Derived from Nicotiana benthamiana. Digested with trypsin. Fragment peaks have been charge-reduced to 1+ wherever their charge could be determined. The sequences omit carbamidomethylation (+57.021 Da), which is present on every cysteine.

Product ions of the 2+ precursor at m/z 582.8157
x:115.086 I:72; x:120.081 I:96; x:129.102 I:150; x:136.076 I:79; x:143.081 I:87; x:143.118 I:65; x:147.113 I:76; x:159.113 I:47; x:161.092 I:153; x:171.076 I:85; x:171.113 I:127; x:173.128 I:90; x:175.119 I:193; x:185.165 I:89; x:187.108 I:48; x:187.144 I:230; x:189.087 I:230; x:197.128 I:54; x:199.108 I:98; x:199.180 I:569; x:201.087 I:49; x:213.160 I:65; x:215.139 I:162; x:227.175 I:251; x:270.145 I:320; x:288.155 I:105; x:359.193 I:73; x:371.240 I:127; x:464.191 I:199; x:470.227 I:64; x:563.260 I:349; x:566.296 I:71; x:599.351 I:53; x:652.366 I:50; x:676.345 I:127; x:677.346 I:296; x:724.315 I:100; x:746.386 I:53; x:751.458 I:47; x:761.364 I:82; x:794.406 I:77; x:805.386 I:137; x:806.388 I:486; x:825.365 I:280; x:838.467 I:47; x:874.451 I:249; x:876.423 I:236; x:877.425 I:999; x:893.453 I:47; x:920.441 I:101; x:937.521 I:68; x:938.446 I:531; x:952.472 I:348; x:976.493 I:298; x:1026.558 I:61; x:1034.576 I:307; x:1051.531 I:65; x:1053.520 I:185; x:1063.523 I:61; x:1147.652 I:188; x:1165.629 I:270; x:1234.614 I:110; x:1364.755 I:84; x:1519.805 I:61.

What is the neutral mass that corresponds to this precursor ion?
1163.617 Da, from (m/z − 1.00728) × 2.

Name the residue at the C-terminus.
K (lysine).

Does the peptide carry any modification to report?
Yes. Reportable: oxidation on M5.

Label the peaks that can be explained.
y1 +K	147.113
y6	724.315
y7 +T	825.365
y8 +L	938.446
y9 +I	1051.531
b2 +LI	227.175
y1-H2O	129.102
y7-CH4SO	761.364
y8-CH4SO	874.451
y8-H2O	920.441
a2	199.180

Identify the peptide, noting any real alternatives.
LILTM(ox)DDLSK (probable, 90%)

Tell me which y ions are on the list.
y1, y6, y7, y8 and y9.

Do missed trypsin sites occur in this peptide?
Count: 0.

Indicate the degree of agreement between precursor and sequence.
By calculation the m/z is 582.8127, which means an error of +5.2 ppm.

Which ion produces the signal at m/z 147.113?
That peak, m/z 147.113, is y1: the last residue (K), charge 1+.